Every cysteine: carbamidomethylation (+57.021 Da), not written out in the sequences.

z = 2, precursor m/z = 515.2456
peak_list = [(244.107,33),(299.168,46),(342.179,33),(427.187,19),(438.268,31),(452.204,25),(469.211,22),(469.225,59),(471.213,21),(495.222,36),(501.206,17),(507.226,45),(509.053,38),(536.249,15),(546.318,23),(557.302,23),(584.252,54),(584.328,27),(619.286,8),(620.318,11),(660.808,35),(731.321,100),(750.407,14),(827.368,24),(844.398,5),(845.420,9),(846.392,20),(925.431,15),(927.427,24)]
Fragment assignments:
y3 +YMR: 469.225
y4 +D: 584.252
y5 +F: 731.321
y6 +I: 844.398
Call: NAIFDYMR
Estimated confidence: high, 99%
PTMs: none; Calculated mass: 1028.4750 Da; Precursor error: +1.6 ppm; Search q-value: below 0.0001; Source protein: Amino acid/amide ABC transporter substrate-binding protein, HAAT family (SAMN05444388_105126, A0A1M5NUA1); Location: 484-491; Measured neutral mass: 1028.477 Da; Order taken from the database: N1-A2, Y6-R8

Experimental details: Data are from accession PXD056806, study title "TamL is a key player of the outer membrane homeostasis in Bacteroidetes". The biological material was derived from Flavobacterium johnsoniae. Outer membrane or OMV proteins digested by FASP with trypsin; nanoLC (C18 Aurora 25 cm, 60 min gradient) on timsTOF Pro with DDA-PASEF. Sample conditions: medium: CYE medium. Enzymatic digestion was performed using trypsin. The mass spectrometer used for acquisition was timsTOF Pro.